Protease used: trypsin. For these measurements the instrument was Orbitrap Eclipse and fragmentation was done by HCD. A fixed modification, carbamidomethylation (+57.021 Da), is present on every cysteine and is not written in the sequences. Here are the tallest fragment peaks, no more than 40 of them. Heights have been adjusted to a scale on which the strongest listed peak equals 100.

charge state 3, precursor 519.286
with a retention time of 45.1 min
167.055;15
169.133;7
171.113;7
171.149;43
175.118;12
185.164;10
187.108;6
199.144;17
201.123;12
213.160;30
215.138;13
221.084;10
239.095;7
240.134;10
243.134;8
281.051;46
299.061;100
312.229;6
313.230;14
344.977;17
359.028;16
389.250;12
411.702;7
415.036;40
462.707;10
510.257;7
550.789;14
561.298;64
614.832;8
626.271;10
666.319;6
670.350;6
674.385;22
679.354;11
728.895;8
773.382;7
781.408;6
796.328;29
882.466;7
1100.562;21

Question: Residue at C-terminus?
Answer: R (arginine).

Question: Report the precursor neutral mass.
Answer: Result 1554.836 Da; calc: (m/z − 1.00728) × 3.

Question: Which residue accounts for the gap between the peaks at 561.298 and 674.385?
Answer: The spacing comes out at 113.087. That corresponds to leucine or isoleucine (L/I), residue mass 113.084.

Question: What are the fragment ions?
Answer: 175.118 y1, 389.250 y3, 561.298 y5, 674.385 y6, 1100.562 y10, 550.789 y10²⁺, 614.832 y11²⁺, 679.354 y12²⁺, 728.895 y13²⁺, 199.144 b2, 781.408 b7, 882.466 b8, 670.350 y12-H2O²⁺, 171.149 a2

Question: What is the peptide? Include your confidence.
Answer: VVEKPNNTIGDITR - 99%

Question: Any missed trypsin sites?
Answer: Missed cleavages: none.

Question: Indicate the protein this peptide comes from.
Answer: Zinc finger FYVE domain-containing protein (Zfyve16, G3HXA8), residues 904 to 917.